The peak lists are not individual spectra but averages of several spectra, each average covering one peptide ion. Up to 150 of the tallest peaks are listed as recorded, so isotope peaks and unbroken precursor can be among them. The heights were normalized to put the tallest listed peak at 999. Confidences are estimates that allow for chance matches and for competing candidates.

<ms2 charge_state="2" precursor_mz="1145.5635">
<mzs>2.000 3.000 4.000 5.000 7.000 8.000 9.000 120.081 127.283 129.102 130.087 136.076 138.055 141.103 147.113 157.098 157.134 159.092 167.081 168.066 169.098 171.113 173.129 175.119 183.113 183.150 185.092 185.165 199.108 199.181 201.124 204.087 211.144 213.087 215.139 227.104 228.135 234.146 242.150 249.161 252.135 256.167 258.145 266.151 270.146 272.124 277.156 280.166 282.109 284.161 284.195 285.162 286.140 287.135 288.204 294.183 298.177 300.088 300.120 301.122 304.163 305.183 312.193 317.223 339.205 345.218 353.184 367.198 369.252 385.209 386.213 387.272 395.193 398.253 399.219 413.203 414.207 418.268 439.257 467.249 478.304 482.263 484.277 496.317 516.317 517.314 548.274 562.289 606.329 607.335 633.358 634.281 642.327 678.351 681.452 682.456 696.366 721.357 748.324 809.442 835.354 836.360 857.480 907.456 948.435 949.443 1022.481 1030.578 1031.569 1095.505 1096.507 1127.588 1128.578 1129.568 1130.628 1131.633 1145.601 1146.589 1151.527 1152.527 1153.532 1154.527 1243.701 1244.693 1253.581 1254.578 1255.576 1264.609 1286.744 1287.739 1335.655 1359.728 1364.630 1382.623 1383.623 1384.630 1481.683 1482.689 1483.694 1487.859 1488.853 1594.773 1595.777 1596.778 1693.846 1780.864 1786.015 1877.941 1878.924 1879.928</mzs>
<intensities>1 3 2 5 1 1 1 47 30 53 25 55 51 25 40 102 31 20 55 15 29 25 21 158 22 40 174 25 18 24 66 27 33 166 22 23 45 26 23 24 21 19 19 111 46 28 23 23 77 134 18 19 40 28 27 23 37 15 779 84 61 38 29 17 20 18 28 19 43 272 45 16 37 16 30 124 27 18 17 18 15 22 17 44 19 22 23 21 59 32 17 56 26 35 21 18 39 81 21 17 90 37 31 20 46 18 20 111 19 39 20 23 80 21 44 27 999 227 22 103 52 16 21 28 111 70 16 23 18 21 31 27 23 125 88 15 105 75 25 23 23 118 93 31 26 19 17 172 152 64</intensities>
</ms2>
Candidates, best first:
  SPDIPSVLVETGFISNNSEER (almost certain)
PTMs: none
Elemental formula: C98H156N26O37
Calculated monoisotopic mass: 2289.1125 Da
Explained intensity: 57%
Bonds covered: 17 of 20
From protein: N-acetylmuramoyl-L-alanine amidase AmiB (amiB, P26365)
Location: 373-393
Interpreted peaks: 300.120: b3 | 385.209: a4 | 185.092: b2 | 1877.941: y17 | 213.087: internal-PD | 175.119: y1 | 1878.924: y17 isotope | 284.161: internal-PSV | 1382.623: y12 | 413.203: b4 | 1594.773: y14 | 1253.581: y11 | 266.151: internal-PSV-18 | 1481.683: y13 | 1152.527: y10 | 157.098: a2 | 1595.777: y14 isotope | 835.354: y7 | 1383.623: y12 isotope | 301.122: b3 isotope | 282.109: b3-18 | 1482.689: y13 isotope | 1254.578: y11 isotope | 201.124: internal-IS | 1879.928: y17 2nd isotope | 304.163: y2 | 634.281: y5 | 167.081: b2-18 | 1153.532: y10 isotope | 120.081: imm F | 948.435: y8 | 386.213: a4 isotope | 496.317: internal-PSVLV | 183.150: internal-IP-28 | 1095.505: y9 | 696.366: b7 | 298.177: internal-IPS | 395.193: b4-18 | 836.360: y7 isotope | 678.351: b7-18 | 211.144: internal-IP | 1596.778: y14 2nd isotope | 287.135: y2-17 | 272.124: a3 | 414.207: b4 isotope | 1693.846: y15 | 1483.694: y13 2nd isotope | 280.166: internal-IPS-18 | 183.113: internal-IS-18 | 748.324: y6 | 173.129: internal-IS-28 | 1096.507: y9 isotope | 285.162: internal-PSV isotope | 1780.864: y16 | 949.443: y8 isotope | 809.442: b8 | 1255.576: y11 2nd isotope | 1154.527: y10 2nd isotope | 1384.630: y12 2nd isotope

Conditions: The sample material stems from Escherichia coli. Frag. method: HCD.